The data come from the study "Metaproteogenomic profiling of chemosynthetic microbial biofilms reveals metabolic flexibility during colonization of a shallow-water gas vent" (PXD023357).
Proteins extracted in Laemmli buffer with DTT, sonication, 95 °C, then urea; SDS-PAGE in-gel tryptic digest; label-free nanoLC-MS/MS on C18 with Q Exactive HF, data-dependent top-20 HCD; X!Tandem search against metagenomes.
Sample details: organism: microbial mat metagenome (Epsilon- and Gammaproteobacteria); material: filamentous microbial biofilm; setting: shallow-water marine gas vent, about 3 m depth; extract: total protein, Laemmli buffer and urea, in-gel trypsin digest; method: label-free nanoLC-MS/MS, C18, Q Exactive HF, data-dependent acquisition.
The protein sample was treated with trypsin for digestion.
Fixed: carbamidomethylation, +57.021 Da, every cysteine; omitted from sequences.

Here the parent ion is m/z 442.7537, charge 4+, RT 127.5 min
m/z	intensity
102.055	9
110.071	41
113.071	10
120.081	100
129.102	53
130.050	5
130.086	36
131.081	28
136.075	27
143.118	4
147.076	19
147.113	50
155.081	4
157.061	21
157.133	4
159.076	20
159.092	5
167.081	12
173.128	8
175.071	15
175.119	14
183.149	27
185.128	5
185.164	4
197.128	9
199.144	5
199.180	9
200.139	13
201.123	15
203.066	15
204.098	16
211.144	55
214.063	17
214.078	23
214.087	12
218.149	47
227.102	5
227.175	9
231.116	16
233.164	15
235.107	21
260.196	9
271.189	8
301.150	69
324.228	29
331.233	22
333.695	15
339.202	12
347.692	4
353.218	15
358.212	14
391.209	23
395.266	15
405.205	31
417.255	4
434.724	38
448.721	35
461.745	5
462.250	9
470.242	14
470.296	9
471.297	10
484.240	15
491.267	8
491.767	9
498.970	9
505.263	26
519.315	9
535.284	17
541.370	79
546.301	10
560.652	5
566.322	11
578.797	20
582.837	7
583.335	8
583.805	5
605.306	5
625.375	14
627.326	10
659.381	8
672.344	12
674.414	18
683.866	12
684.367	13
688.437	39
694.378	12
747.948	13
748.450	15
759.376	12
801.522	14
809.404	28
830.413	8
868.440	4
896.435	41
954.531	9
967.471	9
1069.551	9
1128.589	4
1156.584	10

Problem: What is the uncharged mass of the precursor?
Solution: 1766.986 Da, where the mass equals 4 times (m/z − 1.00728).

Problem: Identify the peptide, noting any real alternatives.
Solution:
* ASDFVRPGHIFPLIAK - 0.99

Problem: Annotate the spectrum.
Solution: [(147.113, "y1"), (218.149, "y2"), (331.233, "y3"), (541.370, "y5"), (271.189, "y5++"), (688.437, "y6"), (801.522, "y7"), (674.414, "y12++"), (747.948, "y13++"), (498.970, "y13+++"), (566.322, "y15+++"), (159.076, "b2"), (830.413, "b8"), (967.471, "b9"), (484.240, "b9++"), (129.102, "y1-H2O"), (130.086, "y1-NH3"), (200.139, "y2-H2O"), (201.123, "y2-NH3"), (605.306, "b11-H2O++"), (131.081, "a2"), (324.228, "int PLI"), (358.212, "int IFP"), (395.266, "int PLIA"), (471.297, "int IFPL"), (110.071, "imm(H)"), (120.081, "imm(F)"), (748.450, "y13++ iso1")]

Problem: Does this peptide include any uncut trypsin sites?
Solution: Zero missed sites.

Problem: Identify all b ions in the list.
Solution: b2, b8 and b9.

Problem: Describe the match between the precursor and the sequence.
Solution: With a calculated m/z of 442.7531, the error comes to +1.4 ppm.